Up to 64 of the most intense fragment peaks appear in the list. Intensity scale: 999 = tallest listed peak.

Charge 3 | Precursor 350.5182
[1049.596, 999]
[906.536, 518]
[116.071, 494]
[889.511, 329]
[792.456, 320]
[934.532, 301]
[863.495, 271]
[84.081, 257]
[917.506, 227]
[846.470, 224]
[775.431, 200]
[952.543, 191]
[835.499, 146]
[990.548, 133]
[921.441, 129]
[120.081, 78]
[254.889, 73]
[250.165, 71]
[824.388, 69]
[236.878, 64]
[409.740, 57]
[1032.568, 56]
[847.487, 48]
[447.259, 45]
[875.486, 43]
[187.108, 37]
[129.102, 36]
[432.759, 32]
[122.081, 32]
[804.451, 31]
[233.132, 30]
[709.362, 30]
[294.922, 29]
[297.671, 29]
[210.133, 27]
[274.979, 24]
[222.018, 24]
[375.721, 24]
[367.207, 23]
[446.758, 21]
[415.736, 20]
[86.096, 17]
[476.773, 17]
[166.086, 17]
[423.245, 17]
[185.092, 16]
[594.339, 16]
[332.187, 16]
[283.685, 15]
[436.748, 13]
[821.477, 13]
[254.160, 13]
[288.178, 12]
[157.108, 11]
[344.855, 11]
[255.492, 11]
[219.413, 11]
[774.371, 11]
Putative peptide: KPDDGRKSF, high, 90%
Chemical formula: C45H72N14O15
Monoisotopic mass: 1048.5302 Da
Backbone bonds with an ion: 5 of 8
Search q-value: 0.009
Precursor neutral mass: 1048.533 Da
Residues the ladder does not order: G5-S8
Annotation: 166.086: y1+ +F | 594.339: y5+ | 297.671: y5++ | 709.362: y6+ +D | 824.388: y7+ +D | 921.441: y8+ +P | 84.081: immonium K-NH3 | 120.081: immonium F

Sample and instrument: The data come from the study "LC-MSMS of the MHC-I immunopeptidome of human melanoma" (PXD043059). The specimen is from Homo sapiens. The sample: extract: MHC class I immunoprecipitated peptides. A protease was not used on the sample before the peptides were measured. The experiment used orbitrap as its mass spectrometer.